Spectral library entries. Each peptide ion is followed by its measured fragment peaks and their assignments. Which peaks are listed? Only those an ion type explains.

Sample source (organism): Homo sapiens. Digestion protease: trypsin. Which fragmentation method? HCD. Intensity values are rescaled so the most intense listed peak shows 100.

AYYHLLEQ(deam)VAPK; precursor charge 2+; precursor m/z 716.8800
moz:102.06 rel:10.37 assignment:imm E, moz:110.07 rel:75.49 assignment:imm H, moz:129.10 rel:53.03 assignment:y(1)-H2O, moz:130.09 rel:15.33 assignment:y(1)-NH3, moz:136.08 rel:77.05 assignment:imm Y, moz:141.10 rel:4.92 assignment:int(AP-CO), moz:143.12 rel:14.05 assignment:int(VA-CO), moz:147.11 rel:35.94 assignment:y(1),
moz:169.10 rel:5.01 assignment:int(AP), moz:171.11 rel:9.14 assignment:int(VA), moz:207.11 rel:32.91 assignment:a(2), moz:215.14 rel:10.94 assignment:int(LE-CO), moz:223.15 rel:4.44 assignment:int(HL-CO), moz:226.15 rel:18.52 assignment:y(2)-H2O, moz:235.11 rel:19.90 assignment:b(2), moz:243.13 rel:4.77 assignment:int(LE),
moz:244.17 rel:100.00 assignment:y(2), moz:251.15 rel:9.00 assignment:int(HL), moz:273.13 rel:9.95 assignment:int(YH-CO), moz:301.13 rel:14.10 assignment:int(YH), moz:315.20 rel:27.88 assignment:y(3), moz:364.23 rel:3.84 assignment:int(HLL), moz:414.21 rel:12.26 assignment:int(YHL), moz:414.27 rel:13.16 assignment:y(4),
moz:507.23 rel:15.04 assignment:a(4), moz:518.30 rel:31.05 assignment:y(9)(2+), moz:535.23 rel:18.54 assignment:b(4), moz:599.83 rel:16.38 assignment:y(10)(2+), moz:648.31 rel:27.78 assignment:b(5), moz:672.36 rel:8.78 assignment:y(6), moz:761.39 rel:12.98 assignment:b(6), moz:785.44 rel:28.52 assignment:y(7),
moz:890.43 rel:11.74 assignment:b(7), moz:898.53 rel:29.35 assignment:y(8), moz:1019.48 rel:24.67 assignment:b(8), moz:1035.58 rel:18.33 assignment:y(9), moz:1118.54 rel:14.00 assignment:b(9), moz:1189.58 rel:17.00 assignment:b(10), moz:1198.63 rel:3.97 assignment:y(10)
Est. probability: 99%

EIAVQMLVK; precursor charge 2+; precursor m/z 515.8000
moz:129.10 rel:13.83 assignment:y(1)-H2O, moz:130.09 rel:14.29 assignment:y(1)-NH3, moz:143.12 rel:33.08 assignment:int(AV-CO), moz:147.11 rel:27.98 assignment:y(1), moz:157.13 rel:5.27 assignment:int(IA-CO), moz:171.11 rel:17.42 assignment:int(AV), moz:185.13 rel:2.78 assignment:int(IA), moz:215.14 rel:100.00 assignment:a(2),
moz:225.12 rel:10.47 assignment:b(2)-H2O, moz:228.13 rel:10.88 assignment:int(VQ), moz:243.13 rel:14.71 assignment:b(2), moz:245.13 rel:2.58 assignment:int(ML), moz:246.18 rel:14.54 assignment:y(2), moz:260.11 rel:6.93 assignment:int(QM), moz:284.20 rel:1.79 assignment:int(IAV), moz:296.16 rel:11.24 assignment:b(3)-H2O,
moz:299.17 rel:21.29 assignment:int(AVQ), moz:314.17 rel:2.88 assignment:b(3), moz:359.17 rel:5.24 assignment:int(VQM), moz:359.27 rel:9.13 assignment:y(3), moz:373.19 rel:9.21 assignment:int(QML), moz:395.23 rel:4.68 assignment:b(4)-H2O, moz:430.21 rel:11.57 assignment:int(AVQM), moz:472.26 rel:8.49 assignment:int(VQML),
moz:490.31 rel:18.63 assignment:y(4), moz:523.29 rel:2.26 assignment:b(5)-H2O, moz:601.34 rel:19.63 assignment:y(5)-NH3, moz:618.37 rel:37.60 assignment:y(5), moz:654.32 rel:2.72 assignment:b(6)-H2O, moz:717.43 rel:23.25 assignment:y(6), moz:788.47 rel:48.36 assignment:y(7)
Est. probability: 90%

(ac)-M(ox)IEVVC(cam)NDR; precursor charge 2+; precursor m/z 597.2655
moz:162.06 rel:6.54 assignment:a(1), moz:175.12 rel:30.00 assignment:y(1), moz:190.05 rel:100.00 assignment:b(1), moz:215.14 rel:13.85 assignment:int(IE-CO), moz:243.13 rel:34.55 assignment:int(IE), moz:275.14 rel:5.96 assignment:a(2), moz:303.14 rel:22.46 assignment:b(2), moz:342.20 rel:14.83 assignment:int(IEV),
moz:404.19 rel:13.83 assignment:y(3), moz:432.18 rel:23.01 assignment:b(3), moz:531.25 rel:6.06 assignment:b(4), moz:547.19 rel:6.18 assignment:y(4)-NH3, moz:564.22 rel:42.85 assignment:y(4), moz:663.29 rel:72.41 assignment:y(5), moz:762.35 rel:85.79 assignment:y(6), moz:873.39 rel:7.76 assignment:y(7)-H2O,
moz:891.40 rel:66.26 assignment:y(7), moz:1004.48 rel:59.96 assignment:y(8)
Est. probability: 99%

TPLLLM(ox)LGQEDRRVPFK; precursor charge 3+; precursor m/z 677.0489
moz:120.08 rel:13.05 assignment:imm F, moz:129.10 rel:12.13 assignment:y(1)-H2O, moz:130.09 rel:7.51 assignment:y(1)-NH3, moz:147.11 rel:12.42 assignment:y(1), moz:171.11 rel:57.57 assignment:a(2), moz:183.15 rel:38.67 assignment:int(PL-CO), moz:199.11 rel:46.68 assignment:b(2), moz:199.18 rel:16.56 assignment:int(LL-CO),
moz:211.14 rel:35.30 assignment:int(PL), moz:227.18 rel:10.44 assignment:int(LL), moz:294.18 rel:14.88 assignment:y(2), moz:312.19 rel:55.32 assignment:b(3), moz:324.23 rel:17.18 assignment:int(PLL), moz:391.23 rel:5.24 assignment:y(3), moz:397.28 rel:8.73 assignment:a(4), moz:401.76 rel:13.04 assignment:y(6)(2+),
moz:407.27 rel:5.95 assignment:b(4)-H2O, moz:425.28 rel:25.05 assignment:b(4), moz:437.31 rel:4.97 assignment:int(PLLL), moz:459.27 rel:6.29 assignment:y(7)(2+), moz:538.36 rel:5.78 assignment:b(5), moz:616.33 rel:16.54 assignment:y(10)(2+), moz:643.37 rel:77.00 assignment:y(16)(3+), moz:655.72 rel:16.83 assignment:parent-CH4SO(3+),
moz:671.05 rel:12.90 assignment:parent-H2O(3+), moz:672.87 rel:20.07 assignment:y(11)(2+), moz:714.39 rel:25.59 assignment:y(12)-CH4SO(2+), moz:714.89 rel:27.69 assignment:y(12)-CH4SO(2+) 13C, moz:746.39 rel:40.11 assignment:y(12)(2+), moz:770.93 rel:55.03 assignment:y(13)-CH4SO(2+), moz:794.43 rel:10.14 assignment:y(13)-NH3(2+), moz:802.93 rel:100.00 assignment:y(13)(2+),
moz:827.48 rel:52.29 assignment:y(14)-CH4SO(2+), moz:850.46 rel:5.38 assignment:y(14)-H2O(2+), moz:859.47 rel:97.56 assignment:y(14)(2+), moz:884.02 rel:42.60 assignment:y(15)-CH4SO(2+), moz:916.02 rel:63.43 assignment:y(15)(2+), moz:932.54 rel:8.80 assignment:y(16)-CH4SO(2+), moz:964.55 rel:11.63 assignment:y(16)(2+)
Est. probability: 99%